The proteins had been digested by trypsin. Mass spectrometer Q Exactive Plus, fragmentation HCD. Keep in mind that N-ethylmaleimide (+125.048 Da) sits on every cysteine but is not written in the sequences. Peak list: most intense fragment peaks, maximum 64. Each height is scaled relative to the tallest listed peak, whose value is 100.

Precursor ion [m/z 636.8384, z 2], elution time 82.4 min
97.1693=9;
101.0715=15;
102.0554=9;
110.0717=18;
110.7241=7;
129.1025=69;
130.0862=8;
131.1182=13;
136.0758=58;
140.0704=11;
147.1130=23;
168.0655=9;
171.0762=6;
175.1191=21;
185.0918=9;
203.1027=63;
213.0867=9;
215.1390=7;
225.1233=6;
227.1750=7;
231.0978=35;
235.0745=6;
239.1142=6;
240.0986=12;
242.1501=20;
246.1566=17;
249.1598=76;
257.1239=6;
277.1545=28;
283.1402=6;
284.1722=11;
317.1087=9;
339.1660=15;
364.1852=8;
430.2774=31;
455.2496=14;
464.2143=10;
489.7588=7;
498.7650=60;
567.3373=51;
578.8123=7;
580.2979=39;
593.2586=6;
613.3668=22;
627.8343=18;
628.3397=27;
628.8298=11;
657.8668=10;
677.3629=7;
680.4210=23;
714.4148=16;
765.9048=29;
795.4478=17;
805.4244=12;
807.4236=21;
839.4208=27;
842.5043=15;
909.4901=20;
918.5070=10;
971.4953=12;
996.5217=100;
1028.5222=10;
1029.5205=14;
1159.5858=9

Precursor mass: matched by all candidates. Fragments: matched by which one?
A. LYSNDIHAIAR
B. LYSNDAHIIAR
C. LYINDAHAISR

A, peptide LYSNDIHAIAR.

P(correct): 0.99
Fragment assignments: y9+ = 996.52; a2+ = 249.16; y9++ = 498.77; imm Y = 136.08; y5+ = 567.34; y10++ = 580.30; y4+ = 430.28; b2+ = 277.15; parent-H2O++ iso1 = 628.34; y6+ = 680.42; y1+ = 175.12; y8+ = 909.49; parent-H2O++ = 627.83; imm H = 110.07; y2+ = 246.16; y7+ = 795.45; y8++ = 455.25; y5++ = 284.17; y10+ = 1159.59; int(SND) = 317.11; b3+ = 364.19; y9-H2O++ = 489.76; b5+ = 593.26